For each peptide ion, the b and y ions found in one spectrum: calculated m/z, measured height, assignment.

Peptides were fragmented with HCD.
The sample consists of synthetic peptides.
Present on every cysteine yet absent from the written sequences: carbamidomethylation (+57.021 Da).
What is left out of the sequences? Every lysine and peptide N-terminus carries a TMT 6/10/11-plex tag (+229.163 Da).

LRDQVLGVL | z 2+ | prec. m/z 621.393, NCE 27
  132.102[3] "y1"
  231.170[5] "y2"
  288.192[2] "y3"
  371.724[3] "b4++"
  401.276[3] "y4"
  421.258[5] "b5++"
  477.800[23] "b6++"
  506.311[26] "b7++"
  555.845[100] "b8++"
  614.382[8] "b3"
  628.403[3] "y6"
  841.509[2] "b5"
  954.593[2] "b6"
  1011.615[3] "b7"
  1110.683[1] "b8"

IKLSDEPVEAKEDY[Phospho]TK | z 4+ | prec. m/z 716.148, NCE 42
  343.254[19] "b1"
  350.760[12] "b2++"
  376.276[44] "y1"
  407.302[8] "b3++"
  450.818[8] "b4++"
  477.323[28] "y2"
  508.331[100] "b5++"
  572.853[34] "b6++"
  621.379[20] "b7++"
  633.390[4] "b11+++"
  661.344[5] "y6++"
  670.913[12] "b8++"
  676.405[4] "b12+++"
  696.862[10] "y7++"
  700.512[4] "b2"
  714.747[6] "b13+++"
  720.353[14] "y3"
  735.434[11] "b9++"
  761.384[5] "y8++"
  770.953[3] "b10++"
  813.596[2] "b3"
  835.380[8] "y4"
  859.444[5] "y10++"
  964.423[3] "y5"
  1015.655[12] "b5"
  1144.698[6] "b6"

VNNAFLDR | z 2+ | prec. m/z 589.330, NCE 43
  175.119[100] "y1"
  290.146[5] "y2"
  329.239[13] "b1"
  403.230[2] "y3"
  443.282[10] "b2"
  550.298[2] "y4"
  557.324[19] "b3"
  621.336[3] "y5"
  628.362[17] "b4"
  735.378[2] "y6"
  775.430[7] "b5"
  849.421[4] "y7"
  888.514[1] "b6"
  1003.541[3] "b7"

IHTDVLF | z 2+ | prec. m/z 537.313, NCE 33
  166.086[5] "y1"
  279.170[7] "y2"
  343.254[3] "b1"
  348.698[100] "b4++"
  398.232[42] "b5++"
  454.774[5] "b6++"
  480.313[5] "b2"
  581.361[1] "b3"
  696.388[20] "b4"
  795.456[13] "b5"
  908.540[2] "b6"

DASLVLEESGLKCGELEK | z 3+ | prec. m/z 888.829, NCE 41
  345.197[75] "b1"
  376.276[64] "y1"
  416.234[39] "b2"
  503.266[99] "b3"
  505.318[22] "y2"
  616.350[100] "b4"
  618.402[21] "y3"
  661.381[9] "y7++"
  715.419[82] "b5"
  746.434[6] "y9++"
  747.445[7] "y4"
  789.950[9] "y10++"
  804.466[17] "y5"
  828.503[28] "b6"
  850.995[3] "b12++"
  854.471[6] "y11++"
  918.992[3] "y12++"
  957.545[19] "b7"
  959.521[3] "b14++"
  964.497[22] "y6"
  975.535[3] "y13++"
  1024.043[4] "b15++"
  1025.069[4] "y14++"
  1081.611[2] "y15++"
  1086.588[13] "b8"
  1173.620[3] "b9"
  1230.641[5] "b10"
  1321.755[2] "y7"
  1343.726[3] "b11"

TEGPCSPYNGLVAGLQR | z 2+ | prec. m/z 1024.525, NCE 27
  175.119[30] "y1"
  303.178[11] "y2"
  331.218[36] "b1"
  460.260[100] "b2"
  473.283[15] "y4"
  517.282[35] "b3"
  544.320[25] "y5"
  643.389[13] "y6"
  774.365[18] "b5"
  813.494[11] "y8"
  859.420[5] "y16++"
  861.397[42] "b6"
  927.537[7] "y9"
  1121.513[7] "b8"
  1187.653[35] "y11"
  1235.556[5] "b9"
  1274.685[8] "y12"
  1405.662[9] "b11"
  1504.730[14] "b12"
  1531.769[11] "y14"
  1575.767[6] "b13"
  1588.790[27] "y15"
  1717.833[8] "y16"

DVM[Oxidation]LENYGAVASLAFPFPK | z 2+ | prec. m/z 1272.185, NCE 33
  345.197[11] "b1"
  376.276[6] "y1"
  444.266[7] "b2"
  473.328[100] "y2"
  591.301[6] "b3"
  620.397[5] "y3"
  704.385[6] "b4"
  717.450[93] "y4"
  833.428[11] "b5"
  864.518[30] "y5"
  935.555[13] "y6"
  947.471[8] "b6"
  1048.639[4] "y7"
  1110.534[8] "b7"
  1135.671[6] "y8"
  1167.555[4] "b8"
  1206.708[10] "y9"
  1238.592[8] "b9"
  1305.777[4] "y10"
  1337.661[8] "b10"
  1408.698[4] "b11"
  1433.835[6] "y12"
  1495.730[2] "b12"
  1608.814[3] "b13"
  1679.851[3] "b14"
  1826.920[2] "b15"